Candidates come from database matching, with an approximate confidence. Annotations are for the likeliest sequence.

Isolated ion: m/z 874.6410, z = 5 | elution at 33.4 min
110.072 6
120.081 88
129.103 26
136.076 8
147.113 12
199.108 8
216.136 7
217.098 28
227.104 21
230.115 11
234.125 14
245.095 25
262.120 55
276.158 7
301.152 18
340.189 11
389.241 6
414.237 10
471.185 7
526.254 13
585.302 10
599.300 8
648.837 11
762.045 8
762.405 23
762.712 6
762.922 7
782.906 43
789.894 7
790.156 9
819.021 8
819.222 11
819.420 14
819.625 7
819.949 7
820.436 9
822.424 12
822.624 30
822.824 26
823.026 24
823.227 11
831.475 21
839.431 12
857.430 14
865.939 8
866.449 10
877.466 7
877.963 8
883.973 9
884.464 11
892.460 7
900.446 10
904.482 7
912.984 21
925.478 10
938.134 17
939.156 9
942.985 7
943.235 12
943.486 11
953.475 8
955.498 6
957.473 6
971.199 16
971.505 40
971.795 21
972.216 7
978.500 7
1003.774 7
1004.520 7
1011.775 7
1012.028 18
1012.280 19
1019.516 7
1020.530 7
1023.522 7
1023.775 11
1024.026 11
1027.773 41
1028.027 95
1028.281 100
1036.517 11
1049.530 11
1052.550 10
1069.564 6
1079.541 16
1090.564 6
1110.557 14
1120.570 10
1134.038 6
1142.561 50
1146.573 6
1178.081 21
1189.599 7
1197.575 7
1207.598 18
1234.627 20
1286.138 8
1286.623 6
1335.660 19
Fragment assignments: y1 +K at 147.113 | y2 +E at 276.158 | y3 +L at 389.241 | y13^2 at 762.405 | y15^2 +QD at 883.973 | y16^2 +M[Oxidation] at 957.473 | y18^2 +GT at 1036.517 | y20^2 +PD at 1142.561 | y20^3 at 762.045 | y23^3 +SKA at 857.430 | y25^3 +LE at 938.134 | y28^3 +PFV at 1052.550 | y29^3 +N at 1090.564 | b2 +FN at 262.120 | b16^2 at 900.446 | b22^2 at 1178.081 | b23^3 +T at 819.420 | y1-18 at 129.103 | y16-64^2 at 925.478 | y18-64^2 at 1004.520 | y20-64^2 at 1110.557 | y20-17^2 at 1134.038 | b2-17 at 245.095 | b4-17 at 471.185 | b11-17 at 1197.575 | a2 at 234.125 | internal PEL at 340.189 | internal PELAD at 526.254 | imm. F at 120.081 | imm. Y at 136.076
Top hit: FNPELADQGKNPFVLESKAPDGTM[Oxidation]QDFLAGENRYALLEK (prob. 0.90)
Mods: oxidation on M24
Calculated monoisotopic mass: 4368.1373 Da
Share of listed intensity explained: 33%
Backbone bonds with an ion: 14 of 38
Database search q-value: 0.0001
From protein: Pyruvate:ferredoxin oxidoreductase (poR, Q726T1)
Protein positions: 1102-1140
Organism: Nitratidesulfovibrio vulgaris
Measured neutral mass: 4368.169 Da
Order taken from the database: F1-N2, P3-K10, P12-V14, L15-E16, S17-A19, P20-D21, Q25-D26, F27-L36

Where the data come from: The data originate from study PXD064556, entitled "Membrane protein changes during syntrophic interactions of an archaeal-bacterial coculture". The study's record names Nitratidesulfovibrio vulgaris str. Hildenborough and Methanococcus maripaludis S2. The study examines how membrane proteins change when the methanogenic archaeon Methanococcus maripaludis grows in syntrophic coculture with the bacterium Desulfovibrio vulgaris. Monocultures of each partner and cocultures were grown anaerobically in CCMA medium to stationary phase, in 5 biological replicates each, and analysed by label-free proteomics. Sample conditions: material: whole cells; medium: CCMA medium, anaerobic, 37 °C; time: stationary phase. Proteins were proteolysed with trypsin. For these measurements the instrument was Orbitrap Exploris 480 and fragmentation was done by HCD.